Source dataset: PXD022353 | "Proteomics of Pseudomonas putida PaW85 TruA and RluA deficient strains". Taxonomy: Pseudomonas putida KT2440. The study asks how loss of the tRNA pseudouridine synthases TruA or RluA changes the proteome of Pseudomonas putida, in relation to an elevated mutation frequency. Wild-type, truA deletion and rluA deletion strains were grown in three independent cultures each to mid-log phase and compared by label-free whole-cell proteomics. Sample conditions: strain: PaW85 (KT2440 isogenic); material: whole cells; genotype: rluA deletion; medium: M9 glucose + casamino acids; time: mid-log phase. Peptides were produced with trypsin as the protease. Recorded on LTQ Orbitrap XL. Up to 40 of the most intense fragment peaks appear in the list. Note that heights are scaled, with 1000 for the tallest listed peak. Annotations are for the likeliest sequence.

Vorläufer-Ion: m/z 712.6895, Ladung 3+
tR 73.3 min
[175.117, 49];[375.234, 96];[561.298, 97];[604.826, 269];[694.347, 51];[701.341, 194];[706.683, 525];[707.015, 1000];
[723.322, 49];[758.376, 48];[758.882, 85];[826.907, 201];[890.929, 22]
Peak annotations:
ion	m/z
y_1 +R	175.117
y_3 +IS	375.234
y_5 +AD	561.298
y_12(2+)	694.347
y_13(2+) +Q	758.376
y_14(2+) +H	826.907
y_15(2+) +Q	890.929
b_12-NH3(2+)	723.322
precursor-H2O(3+)	706.683
precursor-NH3(3+)	707.015
y_13(2+) iso1	758.882
Call: QNLQHQDRDAQQIADISR, 90%
Calculated mass: 2135.0468 Da; Explained intensity: 83%; Cleavages seen: 7 of 17; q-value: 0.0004; Protein match: Transketolase (tktA, Q88D62); Measured neutral mass: 2135.047 Da; Residues the ladder does not order: Q1-L3, D7-I13, A14-D15, I16-S17